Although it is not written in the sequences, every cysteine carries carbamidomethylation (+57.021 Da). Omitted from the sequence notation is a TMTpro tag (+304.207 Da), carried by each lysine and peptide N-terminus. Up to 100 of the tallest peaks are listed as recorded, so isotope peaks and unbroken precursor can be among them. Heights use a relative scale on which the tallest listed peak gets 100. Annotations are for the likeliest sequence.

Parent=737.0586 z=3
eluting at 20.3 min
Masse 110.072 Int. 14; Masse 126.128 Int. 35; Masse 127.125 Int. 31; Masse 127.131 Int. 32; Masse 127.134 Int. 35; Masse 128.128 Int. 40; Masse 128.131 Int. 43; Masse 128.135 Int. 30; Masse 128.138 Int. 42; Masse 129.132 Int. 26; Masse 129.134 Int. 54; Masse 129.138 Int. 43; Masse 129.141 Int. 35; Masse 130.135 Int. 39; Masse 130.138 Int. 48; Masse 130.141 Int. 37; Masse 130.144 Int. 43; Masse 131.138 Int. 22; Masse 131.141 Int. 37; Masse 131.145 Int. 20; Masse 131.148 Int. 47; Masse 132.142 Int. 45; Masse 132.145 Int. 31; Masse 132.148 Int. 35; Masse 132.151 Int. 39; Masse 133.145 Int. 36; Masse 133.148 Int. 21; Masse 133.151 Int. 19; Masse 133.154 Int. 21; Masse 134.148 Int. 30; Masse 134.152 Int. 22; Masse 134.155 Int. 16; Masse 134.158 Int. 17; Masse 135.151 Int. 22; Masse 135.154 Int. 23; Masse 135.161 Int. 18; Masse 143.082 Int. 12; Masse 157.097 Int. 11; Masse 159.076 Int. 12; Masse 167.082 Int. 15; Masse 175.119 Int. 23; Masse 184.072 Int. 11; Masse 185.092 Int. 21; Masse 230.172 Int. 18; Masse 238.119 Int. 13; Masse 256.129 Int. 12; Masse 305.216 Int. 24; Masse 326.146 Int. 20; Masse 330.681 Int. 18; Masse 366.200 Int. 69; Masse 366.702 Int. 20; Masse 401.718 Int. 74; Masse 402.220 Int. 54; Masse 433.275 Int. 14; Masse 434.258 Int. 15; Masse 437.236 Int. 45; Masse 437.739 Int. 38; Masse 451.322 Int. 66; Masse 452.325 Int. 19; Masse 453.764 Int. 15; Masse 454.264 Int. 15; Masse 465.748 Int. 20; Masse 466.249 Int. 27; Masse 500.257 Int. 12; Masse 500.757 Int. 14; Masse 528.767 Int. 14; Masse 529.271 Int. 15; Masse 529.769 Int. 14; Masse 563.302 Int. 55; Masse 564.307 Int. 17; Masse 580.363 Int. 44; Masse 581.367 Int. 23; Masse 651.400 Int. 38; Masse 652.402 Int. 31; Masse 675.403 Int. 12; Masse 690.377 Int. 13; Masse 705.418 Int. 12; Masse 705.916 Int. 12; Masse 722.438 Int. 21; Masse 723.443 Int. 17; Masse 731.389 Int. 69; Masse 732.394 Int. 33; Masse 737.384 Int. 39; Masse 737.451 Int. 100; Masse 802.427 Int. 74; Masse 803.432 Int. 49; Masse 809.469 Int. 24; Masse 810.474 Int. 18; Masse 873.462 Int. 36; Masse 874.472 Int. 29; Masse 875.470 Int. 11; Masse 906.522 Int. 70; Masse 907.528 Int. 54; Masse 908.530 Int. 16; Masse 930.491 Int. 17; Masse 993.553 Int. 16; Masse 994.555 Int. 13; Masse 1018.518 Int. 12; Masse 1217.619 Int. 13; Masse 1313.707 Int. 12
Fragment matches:
y1+ 451.322
y2+ 580.363
y3+ 651.400
y4+ 722.438
y5+ 809.469
y6+ 906.522
y6++ 453.764
y7+ 993.553
b1+ 434.258
b2+ 563.302
b4+ 731.389
b5+ 802.427
b6+ 873.462
b7+ 930.491
y4-NH3+ 705.418
internal AA 143.082
internal SP-CO 157.097
internal AS 159.076
internal SP-H2O 167.082
internal SP 185.092
internal ASP-H2O 238.119
internal ASP 256.129
intact tag 305.216
reporter 126.128
reporter 127.125
reporter 127.131
reporter 127.134
reporter 128.128
reporter 128.131
reporter 128.135
reporter 128.138
reporter 129.132
reporter 129.134
reporter 129.138
reporter 129.141
reporter 130.135
reporter 130.138
reporter 130.141
reporter 130.144
reporter 131.138
reporter 131.141
reporter 131.145
reporter 131.148
reporter 132.142
reporter 132.145
reporter 132.148
reporter 132.151
reporter 133.145
reporter 133.148
reporter 133.151
reporter 133.154
reporter 134.148
reporter 134.152
reporter 134.155
reporter 134.158
reporter 135.151
reporter 135.154
reporter 135.161
y1+ isotope 452.325
y6++ isotope 454.264
b2+ isotope 564.307
y2+ isotope 581.367
y3+ isotope 652.402
y4+ isotope 723.443
b4+ isotope 732.394
b5+ isotope 803.432
y5+ isotope 810.474
b6+ isotope 874.472
b6+ 2nd isotope 875.470
y6+ isotope 907.528
y6+ 2nd isotope 908.530
y7+ isotope 994.555
Best hit: EEPAAAGSGAASPSAAEK
ID confidence: 0.99
Also possible: none found
Modified residues: only the fixed ones
Elemental formula: C81[13C]14H155N21[15N]4O34
Theoretical neutral mass: 2208.1519 Da
Bond coverage: 13 of 17
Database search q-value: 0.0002
Protein match: Myristoylated alanine-rich C-kinase substrate (MARCKS, P29966)
Position in protein: 70-87
Order taken from the database: P3-A4, S8-A11

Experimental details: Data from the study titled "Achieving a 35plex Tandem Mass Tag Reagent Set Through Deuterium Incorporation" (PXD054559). Organism: Homo sapiens. Conditions of this sample: material: cells. Proteins were subjected to digestion with trypsin. Fragmentation type: HCD.